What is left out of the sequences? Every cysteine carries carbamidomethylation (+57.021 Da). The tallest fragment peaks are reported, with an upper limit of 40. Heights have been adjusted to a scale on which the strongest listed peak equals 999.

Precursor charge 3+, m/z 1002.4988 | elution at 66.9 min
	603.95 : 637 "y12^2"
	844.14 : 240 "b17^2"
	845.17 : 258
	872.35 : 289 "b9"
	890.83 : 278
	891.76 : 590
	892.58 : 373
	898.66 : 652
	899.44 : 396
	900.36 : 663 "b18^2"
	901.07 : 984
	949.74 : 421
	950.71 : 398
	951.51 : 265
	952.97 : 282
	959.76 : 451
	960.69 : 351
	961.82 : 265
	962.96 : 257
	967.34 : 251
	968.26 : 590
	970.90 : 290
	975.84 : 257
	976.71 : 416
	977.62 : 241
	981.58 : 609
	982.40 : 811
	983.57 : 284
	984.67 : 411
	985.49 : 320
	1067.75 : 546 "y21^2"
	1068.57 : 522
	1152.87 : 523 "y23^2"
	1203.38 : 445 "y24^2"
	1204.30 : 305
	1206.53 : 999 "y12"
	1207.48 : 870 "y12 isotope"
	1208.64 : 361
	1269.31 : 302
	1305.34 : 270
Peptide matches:
- VLGEAMTGISQNAKN[Deamidated]GNLPEFGDAIATASK (prob. 0.40)
- VLGEAMTGISQNAKNGN[Deamidated]LPEFGDAIATASK (prob. 0.05)
- VLGEAMTGISQN[Deamidated]AKNGNLPEFGDAIATASK (prob. 0.05)
Observed mass: 3004.475 Da

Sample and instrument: Protease for the digest: trypsin. Fragmentation by CID. Fragments were measured at unit resolution, so match them within 0.5 m/z.